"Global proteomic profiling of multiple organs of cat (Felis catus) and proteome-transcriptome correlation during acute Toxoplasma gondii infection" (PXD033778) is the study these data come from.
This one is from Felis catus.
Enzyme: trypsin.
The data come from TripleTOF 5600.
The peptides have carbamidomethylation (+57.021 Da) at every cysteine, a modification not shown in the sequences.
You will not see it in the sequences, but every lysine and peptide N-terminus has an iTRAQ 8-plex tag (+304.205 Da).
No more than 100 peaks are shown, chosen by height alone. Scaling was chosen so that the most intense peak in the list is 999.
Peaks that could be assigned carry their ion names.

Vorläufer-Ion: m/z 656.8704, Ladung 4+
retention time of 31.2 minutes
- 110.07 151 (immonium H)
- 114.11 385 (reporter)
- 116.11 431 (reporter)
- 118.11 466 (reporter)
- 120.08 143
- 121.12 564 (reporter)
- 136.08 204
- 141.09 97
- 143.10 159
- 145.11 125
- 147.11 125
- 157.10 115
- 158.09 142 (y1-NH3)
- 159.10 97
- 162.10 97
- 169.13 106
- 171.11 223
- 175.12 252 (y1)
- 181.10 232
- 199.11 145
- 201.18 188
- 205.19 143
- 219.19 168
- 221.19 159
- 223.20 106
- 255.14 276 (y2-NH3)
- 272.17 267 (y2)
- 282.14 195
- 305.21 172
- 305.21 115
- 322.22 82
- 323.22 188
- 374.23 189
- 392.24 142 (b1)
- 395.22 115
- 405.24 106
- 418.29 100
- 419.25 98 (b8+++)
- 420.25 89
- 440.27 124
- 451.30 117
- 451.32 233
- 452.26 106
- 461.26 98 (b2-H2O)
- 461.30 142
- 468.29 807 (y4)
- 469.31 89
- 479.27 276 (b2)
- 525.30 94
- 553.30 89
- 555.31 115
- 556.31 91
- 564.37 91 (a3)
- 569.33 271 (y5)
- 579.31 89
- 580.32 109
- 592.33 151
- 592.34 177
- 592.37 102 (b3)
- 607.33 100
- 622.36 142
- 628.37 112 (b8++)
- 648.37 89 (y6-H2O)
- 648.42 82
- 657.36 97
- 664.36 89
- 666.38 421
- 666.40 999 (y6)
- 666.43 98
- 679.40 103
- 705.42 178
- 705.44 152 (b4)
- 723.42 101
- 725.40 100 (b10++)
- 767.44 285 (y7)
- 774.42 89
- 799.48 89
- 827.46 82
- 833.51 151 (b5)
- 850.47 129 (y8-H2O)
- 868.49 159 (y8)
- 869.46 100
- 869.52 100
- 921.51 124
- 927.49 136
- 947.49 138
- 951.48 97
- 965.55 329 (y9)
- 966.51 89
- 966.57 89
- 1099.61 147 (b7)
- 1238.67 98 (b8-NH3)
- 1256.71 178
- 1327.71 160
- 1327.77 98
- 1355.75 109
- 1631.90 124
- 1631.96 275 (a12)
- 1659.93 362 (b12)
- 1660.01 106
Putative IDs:
1) SSILQHERPPPLPTTPTPVPR (0.99)
Modified residues: only the fixed ones; Formula: C111[13C]7H194N33[15N]O33; Theoretical neutral mass: 2623.4753 Da; From protein: Sorbin and SH3 domain containing 2 (SORBS2, A0ABI7X4B2); Position in protein: 523-543; Organism: Felis catus